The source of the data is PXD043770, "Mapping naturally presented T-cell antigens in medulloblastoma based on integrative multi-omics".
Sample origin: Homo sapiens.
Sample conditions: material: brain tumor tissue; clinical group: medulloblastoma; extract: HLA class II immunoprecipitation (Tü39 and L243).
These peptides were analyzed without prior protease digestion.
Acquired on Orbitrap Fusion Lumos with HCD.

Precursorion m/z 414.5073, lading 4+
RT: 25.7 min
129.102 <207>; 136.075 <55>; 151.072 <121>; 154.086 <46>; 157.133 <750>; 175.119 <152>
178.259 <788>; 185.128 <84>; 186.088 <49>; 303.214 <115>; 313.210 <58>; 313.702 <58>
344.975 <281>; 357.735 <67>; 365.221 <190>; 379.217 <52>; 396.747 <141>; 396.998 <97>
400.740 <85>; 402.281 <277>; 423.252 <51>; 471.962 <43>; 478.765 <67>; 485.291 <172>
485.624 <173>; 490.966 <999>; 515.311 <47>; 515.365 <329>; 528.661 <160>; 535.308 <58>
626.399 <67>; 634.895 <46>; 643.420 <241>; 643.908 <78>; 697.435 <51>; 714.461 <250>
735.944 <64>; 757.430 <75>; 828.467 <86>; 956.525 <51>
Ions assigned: y1 +R 175.119; y2 +K 303.214; y3 +V 402.281; y4 +L 515.365; y5 +Q 643.420; y6 +A 714.461; y6++ 357.735; y12+++ 471.962; y13++ +G 735.944; y13+++ 490.966; y14+++ +I 528.661; y14++++ 396.747; b2 +AI 185.128; y5-NH3 626.399; y5-NH3++ 313.702; y6-NH3 697.435; y11-NH3++ 634.895; a2 157.133; internal GQ 186.088; y14++++ M+1 396.998
Candidate peptides:
  AIGQKRSTVAQLVKR (99%)
Modifications: none; Formula: C71H131N25O20; Source protein: ATP synthase F(1) complex subunit alpha, mitochondrial (ATP5F1A, P25705); Measured neutral mass: 1654.000 Da; Residues whose order the peaks leave open: Q4-V9